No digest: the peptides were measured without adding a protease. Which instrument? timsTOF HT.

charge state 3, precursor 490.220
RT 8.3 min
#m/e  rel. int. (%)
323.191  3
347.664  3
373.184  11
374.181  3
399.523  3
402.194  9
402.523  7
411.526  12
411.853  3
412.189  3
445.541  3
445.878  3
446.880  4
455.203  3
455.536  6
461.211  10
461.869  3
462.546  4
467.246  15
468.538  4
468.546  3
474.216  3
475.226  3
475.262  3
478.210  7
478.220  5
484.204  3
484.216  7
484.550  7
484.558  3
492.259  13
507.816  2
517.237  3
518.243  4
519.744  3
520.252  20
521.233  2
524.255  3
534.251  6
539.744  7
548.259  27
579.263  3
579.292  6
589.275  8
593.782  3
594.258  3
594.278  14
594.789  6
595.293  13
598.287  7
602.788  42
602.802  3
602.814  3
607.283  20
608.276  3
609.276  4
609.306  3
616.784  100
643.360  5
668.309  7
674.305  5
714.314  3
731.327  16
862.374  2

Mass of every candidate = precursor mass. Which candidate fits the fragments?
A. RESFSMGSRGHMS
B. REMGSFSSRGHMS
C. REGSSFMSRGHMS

Answer A: RESFSMGSRGHMS. Matching b and y ions: 9 for A, 5 for B and 5 for C.

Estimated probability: 0.99
Marked peaks:
b(3): 373.184
parent-18^3: 484.216
parent-17^3: 484.550
a(4): 492.259
b(9)^2: 519.744
b(4): 520.252
b(10)-17^2: 539.744
b(10)^2: 548.259
a(5): 579.292
b(5)-18: 589.275
b(5): 607.283
b(11)-17^2: 608.276
b(11)^2: 616.784
y(6): 674.305
y(7): 731.327
y(8): 862.374